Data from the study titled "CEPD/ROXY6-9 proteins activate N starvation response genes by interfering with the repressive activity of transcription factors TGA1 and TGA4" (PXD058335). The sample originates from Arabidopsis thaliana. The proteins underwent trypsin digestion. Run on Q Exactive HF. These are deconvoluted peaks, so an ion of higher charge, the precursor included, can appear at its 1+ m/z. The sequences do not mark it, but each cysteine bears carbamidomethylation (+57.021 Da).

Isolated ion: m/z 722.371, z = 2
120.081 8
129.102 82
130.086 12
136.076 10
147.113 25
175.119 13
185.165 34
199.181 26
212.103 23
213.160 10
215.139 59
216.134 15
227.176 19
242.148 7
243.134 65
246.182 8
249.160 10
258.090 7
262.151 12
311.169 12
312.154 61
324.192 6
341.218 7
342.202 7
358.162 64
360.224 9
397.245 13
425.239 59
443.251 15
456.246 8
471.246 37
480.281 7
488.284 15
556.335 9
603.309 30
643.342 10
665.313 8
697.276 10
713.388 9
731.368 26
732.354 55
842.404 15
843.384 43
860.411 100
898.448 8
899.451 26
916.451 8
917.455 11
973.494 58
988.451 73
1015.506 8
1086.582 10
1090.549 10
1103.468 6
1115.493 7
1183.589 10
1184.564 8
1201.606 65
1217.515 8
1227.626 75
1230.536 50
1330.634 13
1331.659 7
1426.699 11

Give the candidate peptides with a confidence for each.
IES(+27.99)LIQEDQNVK
Reliability: 0.90

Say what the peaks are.
147.113 y1
246.182 y2
360.224 y3
488.284 y4
603.309 y5
732.354 y6
860.411 y7
973.494 y8
1086.582 y9
1201.606 y10
243.134 b2
358.162 b3
471.246 b4
129.102 y1-H2O
130.086 y1-NH3
842.404 y7-H2O
843.384 y7-NH3
1183.589 y10-H2O
215.139 a2
443.251 a4
199.181 internal-LI-CO
227.176 internal-LI
242.148 internal-IQ
324.192 internal-S(+27.99)LI-H2O
342.202 internal-S(+27.99)LI

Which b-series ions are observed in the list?
b2, b3 and b4.